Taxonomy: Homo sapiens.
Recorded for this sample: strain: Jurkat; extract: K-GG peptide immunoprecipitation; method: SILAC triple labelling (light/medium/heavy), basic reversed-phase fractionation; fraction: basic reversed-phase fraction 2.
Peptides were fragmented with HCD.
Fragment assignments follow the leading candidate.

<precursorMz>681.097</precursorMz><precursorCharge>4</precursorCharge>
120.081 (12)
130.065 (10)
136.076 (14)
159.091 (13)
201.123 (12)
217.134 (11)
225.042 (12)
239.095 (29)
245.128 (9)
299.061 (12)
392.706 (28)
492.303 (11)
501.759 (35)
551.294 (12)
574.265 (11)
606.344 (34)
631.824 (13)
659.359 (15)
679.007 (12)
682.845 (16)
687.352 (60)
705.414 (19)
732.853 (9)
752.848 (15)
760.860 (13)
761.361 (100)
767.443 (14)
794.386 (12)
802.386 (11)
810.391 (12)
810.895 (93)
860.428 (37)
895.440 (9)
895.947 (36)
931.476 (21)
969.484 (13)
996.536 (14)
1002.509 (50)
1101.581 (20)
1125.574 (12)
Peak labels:
120.08	immonium F
659.36	y6-NH3
860.43	y24+++
Proposed peptide: AAMN(deam)GQLPFAVVGSMDEVKVGNKMVK [low]; alternatively AAMNGQ(deam)LPFAVVGSMDEVKVGNKMVK [very low]
Too few site-determining ions to place the modification firmly.
Neutral mass: 2720.359 Da